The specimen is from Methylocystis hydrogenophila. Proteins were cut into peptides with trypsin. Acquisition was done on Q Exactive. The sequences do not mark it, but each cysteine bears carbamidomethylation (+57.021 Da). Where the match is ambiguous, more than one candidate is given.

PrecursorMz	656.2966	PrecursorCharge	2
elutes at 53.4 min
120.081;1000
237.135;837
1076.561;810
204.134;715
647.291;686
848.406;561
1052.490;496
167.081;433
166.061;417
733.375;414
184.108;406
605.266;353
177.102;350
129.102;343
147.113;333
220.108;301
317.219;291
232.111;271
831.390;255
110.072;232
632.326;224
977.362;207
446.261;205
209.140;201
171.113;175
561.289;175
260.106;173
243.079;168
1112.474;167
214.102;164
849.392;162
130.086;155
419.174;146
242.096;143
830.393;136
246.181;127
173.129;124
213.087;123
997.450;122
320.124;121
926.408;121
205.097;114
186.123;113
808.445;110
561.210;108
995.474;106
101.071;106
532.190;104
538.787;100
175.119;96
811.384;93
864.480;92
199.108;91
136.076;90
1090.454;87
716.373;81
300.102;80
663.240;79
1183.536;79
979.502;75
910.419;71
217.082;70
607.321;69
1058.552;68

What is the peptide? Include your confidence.
QMGFDTADEIGK
Certainty: secure, 99%

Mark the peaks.
101.071: a_1
120.081: Imm-F
129.102: y_1-H2O
130.086: y_1-NH3
147.113: y_1
171.113: internal IG
177.102: internal GF-CO
186.123: y_2-H2O
204.134: y_2
205.097: internal GF
217.082: internal DT
232.111: a_2
242.096: b_2-H2O
243.079: b_2-NH3
260.106: b_2
300.102: b_3-NH3
317.219: y_3
320.124: internal GFD
446.261: y_4
561.210: b_5-H2O
561.289: y_5
632.326: y_6
647.291: prec-H2O²⁺
663.240: b_6-NH3
733.375: y_7
830.393: y_8-H2O
848.406: y_8
977.362: b_9-H2O
995.474: y_9
1052.490: y_10
1090.454: b_10-H2O
1183.536: y_11

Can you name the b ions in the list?
b2.

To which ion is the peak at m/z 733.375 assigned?
Assignment for m/z 733.375: y_7, i.e. the last 7 residues (TADEIGK), charge 1+.

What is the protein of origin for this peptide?
ATP synthase gamma chain (atpG, A0ABX6EKH6, Methylocystis rosea), residues 146 to 157.

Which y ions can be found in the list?
y1, y2, y3, y4, y5, y6, y7, y8, y9, y10 and y11.